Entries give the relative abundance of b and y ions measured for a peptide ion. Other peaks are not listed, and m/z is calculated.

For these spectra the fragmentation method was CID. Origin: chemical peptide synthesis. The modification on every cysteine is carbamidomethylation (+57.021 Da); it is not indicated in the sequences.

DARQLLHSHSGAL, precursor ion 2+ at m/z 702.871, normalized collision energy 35
343.172: 4 [b3+]; 347.193: 2 [y4+]; 461.249: 2 [b8++]
471.231: 4 [b4+]; 484.251: 15 [y5+]; 529.778: 17 [b9++]
571.283: 31 [y6+]; 573.294: 12 [b10++]; 584.315: 12 [b5+]
601.805: 16 [b11++]; 609.839: 4 [y11++]; 637.323: 86 [b12++]
645.357: 100 [y12++]; 697.399: 15 [b6+]; 708.342: 3 [y7+]
821.426: 8 [y8+]; 834.458: 43 [b7+]; 921.490: 15 [b8+]
934.510: 2 [y9+]; 1058.549: 5 [b9+]; 1062.569: 2 [y10+]
1145.581: 2 [b10+]

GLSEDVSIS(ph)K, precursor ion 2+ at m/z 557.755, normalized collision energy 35
171.113: 15 [b2+]; 258.145: 13 [b3+]; 307.151: 1 [y5++]
314.111: 19 [y2+]; 387.187: 9 [b4+]; 427.195: 7 [y3+]
429.186: 4 [y7++]; 472.702: 78 [y8++]; 502.214: 18 [b5+]
514.227: 65 [y4+]; 529.244: 15 [y9++]; 601.283: 34 [b6+]
613.296: 19 [y5+]; 688.315: 6 [b7+]; 728.323: 34 [y6+]
801.399: 7 [b8+]; 857.365: 15 [y7+]; 944.397: 100 [y8+]
968.397: 8 [b9+]

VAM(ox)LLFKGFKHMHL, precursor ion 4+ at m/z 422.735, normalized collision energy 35
171.113: 2 [b2+]; 269.161: 6 [y2+]; 382.208: 1 [y9+++]
400.201: 2 [y3+]; 406.715: 7 [y6++]; 410.243: 5 [b7++]
457.597: 2 [y11+++]; 506.609: 42 [y12+++]; 519.612: 2 [b13+++]
530.288: 100 [y13+++]; 537.260: 3 [y4+]; 572.808: 2 [y9++]
576.336: 2 [b10++]; 629.350: 4 [y10++]; 685.892: 8 [y11++]

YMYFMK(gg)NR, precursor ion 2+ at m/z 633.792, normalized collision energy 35
289.162: 13 [y2+]; 295.111: 44 [b2+]; 331.674: 1 [y4++]
405.208: 4 [y5++]; 458.174: 32 [b3+]; 486.740: 93 [y6++]
531.300: 53 [y3+]; 552.260: 19 [y7++]; 605.243: 28 [b4+]
662.340: 64 [y4+]; 736.283: 12 [b5+]; 809.409: 79 [y5+]
972.472: 100 [y6+]; 978.421: 14 [b6+]; 1092.464: 5 [b7+]
1103.512: 3 [y7+]

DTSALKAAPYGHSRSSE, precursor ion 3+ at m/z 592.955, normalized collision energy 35
217.082: 7 [b2+]; 235.092: 3 [y2+]; 304.114: 2 [b3+]
351.662: 23 [y6++]; 375.151: 7 [b4+]; 379.706: 2 [b8++]
380.173: 15 [y7++]; 428.232: 3 [b9++]; 461.704: 4 [y8++]
478.226: 9 [y4+]; 488.235: 8 [b5+]; 509.764: 4 [b10++]
510.231: 70 [y9++]; 538.275: 14 [b11++]; 545.749: 15 [y10++]
565.258: 41 [y5+]; 581.268: 93 [y11++]; 606.804: 3 [b12++]
616.330: 3 [b6+]; 645.315: 59 [y12++]; 650.320: 4 [b13++]
687.367: 9 [b7+]; 702.317: 78 [y6+]; 728.371: 7 [b14++]
737.376: 37 [y14++]; 758.404: 22 [b8+]; 759.338: 46 [y7+]
771.887: 13 [b15++]; 780.892: 100 [y15++]; 815.403: 16 [b16++]
922.401: 11 [y8+]; 1018.520: 4 [b10+]; 1019.454: 15 [y9+]
1075.542: 7 [b11+]; 1090.491: 2 [y10+]; 1161.528: 3 [y11+]

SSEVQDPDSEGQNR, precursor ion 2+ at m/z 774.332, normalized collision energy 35
289.162: 4 [y2+]; 304.114: 10 [b3+]; 403.182: 18 [b4+]
417.220: 2 [y3+]; 474.242: 20 [y4+]; 531.241: 15 [b5+]
573.245: 6 [y10++]; 603.284: 7 [y5+]; 622.779: 18 [y11++]
646.268: 46 [b6+]; 690.317: 14 [y6+]; 730.816: 2 [y13++]
743.321: 3 [b7+]; 805.344: 4 [y7+]; 858.348: 7 [b8+]
902.396: 100 [y8+]; 945.380: 5 [b9+]; 1017.423: 70 [y9+]
1074.422: 11 [b10+]; 1131.444: 2 [b11+]; 1145.482: 36 [y10+]
1244.550: 6 [y11+]; 1259.502: 4 [b12+]; 1373.593: 4 [y12+]

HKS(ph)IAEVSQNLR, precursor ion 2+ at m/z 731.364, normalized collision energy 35
266.161: 66 [b2+]; 288.203: 6 [y2+]; 358.706: 1 [y6++]
402.246: 16 [y3+]; 433.160: 2 [b3+]; 466.716: 4 [b8++]
515.288: 5 [y9++]; 530.305: 26 [y4+]; 546.244: 6 [b4+]
587.766: 3 [b10++]; 617.337: 93 [y5+]; 644.308: 4 [b11++]
662.835: 32 [y11++]; 716.405: 63 [y6+]; 746.323: 17 [b6+]
845.448: 61 [y7+]; 916.485: 89 [y8+]; 932.424: 2 [b8+]
1029.569: 94 [y9+]; 1060.482: 6 [b9+]; 1174.525: 3 [b10+]
1196.567: 100 [y10+]; 1287.609: 8 [b11+]; 1324.662: 2 [y11+]

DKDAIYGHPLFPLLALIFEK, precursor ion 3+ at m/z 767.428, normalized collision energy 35
244.129: 4 [b2+]; 272.142: 1 [b5++]; 276.155: 1 [y2+]
325.200: 1 [y5++]; 359.156: 7 [b3+]; 423.224: 7 [y3+]
430.193: 4 [b4+]; 450.714: 4 [b8++]; 473.802: 3 [y8++]
499.241: 3 [b9++]; 522.329: 17 [y9++]; 536.308: 5 [y4+]
543.277: 9 [b5+]; 555.783: 13 [b10++]; 595.863: 11 [y10++]
629.317: 19 [b11++]; 649.392: 8 [y5+]; 652.405: 2 [y11++]
677.843: 4 [b12++]; 700.931: 38 [y12++]; 706.341: 6 [b6+]
720.429: 17 [y6+]; 734.385: 11 [b13++]; 769.461: 1 [y13++]
790.927: 9 [b14++]; 797.971: 9 [y14++]; 826.446: 10 [b15++]
833.513: 15 [y7+]; 879.503: 42 [y15++]; 882.988: 9 [b16++]
900.421: 31 [b8+]; 936.045: 29 [y16++]; 939.530: 7 [b17++]
946.597: 8 [y8+]; 971.564: 36 [y17++]; 997.474: 2 [b9+]
1013.064: 3 [b18++]; 1029.077: 100 [y18++]; 1043.650: 66 [y9+]
1077.585: 6 [b19++]; 1110.558: 7 [b10+]; 1190.718: 27 [y10+]
1257.626: 13 [b11+]; 1303.802: 2 [y11+]; 1400.855: 15 [y12+]

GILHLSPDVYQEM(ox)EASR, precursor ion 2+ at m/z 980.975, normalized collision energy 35
333.188: 3 [y3+]; 421.256: 19 [b4+]; 462.231: 3 [y4+]
534.340: 54 [b5+]; 609.266: 6 [y5+]; 621.372: 58 [b6+]
622.267: 18 [y10++]; 670.793: 3 [y11++]; 718.425: 3 [b7+]
738.309: 4 [y6+]; 833.452: 12 [b8+]; 839.380: 46 [y14++]
866.367: 7 [y7+]; 895.923: 25 [y15++]; 932.520: 12 [b9+]
1029.431: 14 [y8+]; 1095.583: 6 [b10+]; 1128.499: 25 [y9+]
1223.642: 4 [b11+]; 1243.526: 7 [y10+]; 1340.579: 100 [y11+]
1352.684: 6 [b12+]; 1427.611: 93 [y12+]; 1540.695: 29 [y13+]
1628.762: 3 [b14+]; 1677.754: 3 [y14+]; 1699.800: 1 [b15+]

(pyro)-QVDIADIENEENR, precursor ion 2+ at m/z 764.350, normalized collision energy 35
289.162: 6 [y2+]; 326.135: 4 [b3+]; 395.670: 1 [y6++]
418.204: 13 [y3+]; 439.219: 42 [b4+]; 452.212: 3 [y7++]
509.725: 3 [y8++]; 510.256: 43 [b5+]; 545.244: 2 [y9++]
547.247: 17 [y4+]; 601.786: 8 [y10++]; 625.283: 59 [b6+]
659.299: 44 [y11++]; 661.290: 46 [y5+]; 708.834: 3 [y12++]
738.367: 69 [b7+]; 790.333: 100 [y6+]; 867.409: 24 [b8+]
903.417: 34 [y7+]; 981.452: 3 [b9+]; 1018.444: 51 [y8+]
1089.481: 45 [y9+]; 1110.495: 14 [b10+]; 1202.565: 1 [y10+]
1239.538: 7 [b11+]; 1353.580: 3 [b12+]

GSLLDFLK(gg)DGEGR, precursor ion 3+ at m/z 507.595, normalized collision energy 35
232.140: 5 [y2+]; 258.145: 6 [b3+]; 267.119: 1 [y5++]
361.183: 4 [y3+]; 371.229: 8 [b4+]; 388.188: 49 [y6++]
418.204: 18 [y4+]; 444.730: 17 [y7++]; 486.256: 9 [b5+]
494.777: 24 [b8++]; 518.265: 17 [y8++]; 533.231: 36 [y5+]
552.290: 15 [b9++]; 575.778: 46 [y9++]; 580.801: 2 [b10++]
632.320: 100 [y10++]; 645.322: 2 [b11++]; 688.862: 32 [y11++]
746.408: 11 [b7+]; 775.369: 2 [y6+]